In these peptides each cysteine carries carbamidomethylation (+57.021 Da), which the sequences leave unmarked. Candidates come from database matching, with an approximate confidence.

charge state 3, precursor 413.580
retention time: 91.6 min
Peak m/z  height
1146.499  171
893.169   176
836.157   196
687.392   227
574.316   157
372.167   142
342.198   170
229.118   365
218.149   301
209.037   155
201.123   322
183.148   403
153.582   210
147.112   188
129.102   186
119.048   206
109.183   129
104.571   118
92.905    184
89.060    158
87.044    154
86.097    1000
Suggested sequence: DLLPILEQVAK
Estimated confidence: very strong, 99%
Molecular formula: C57H99N13O17 | Calculated monoisotopic mass: 1237.7282 Da | Backbone bonds with an ion: 6 of 10 | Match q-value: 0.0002 | Protein match: Chaperonin GroEL (groEL, A0A0K2G9S5) | Position in protein: 231-241 | Protein's organism: Nitrospira moscoviensis | Order not shown by the fragments: D1-L2, P4-I5, E7-V9
Peaks accounted for: 86.097 (immonium L/I); 129.102 (y1-H2O); 147.112 (y1); 201.123 (a2); 218.149 (y2); 229.118 (b2); 342.198 (b3); 574.316 (y5); 687.392 (y6)

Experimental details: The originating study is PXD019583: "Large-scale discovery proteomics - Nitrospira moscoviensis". Sample from Nitrospira moscoviensis. Experimental condition: run type: fraction series; strain: M-1; genome: NZ_CP011801.1; material: cells; medium: NOB mineral salts medium with nitrite; setting: membrane bioreactor, steady state; extract: soluble protein fraction, high pH reversed-phase fractionated; fraction: high pH fraction 5. Protein cleavage by trypsin. Measured on Q Exactive.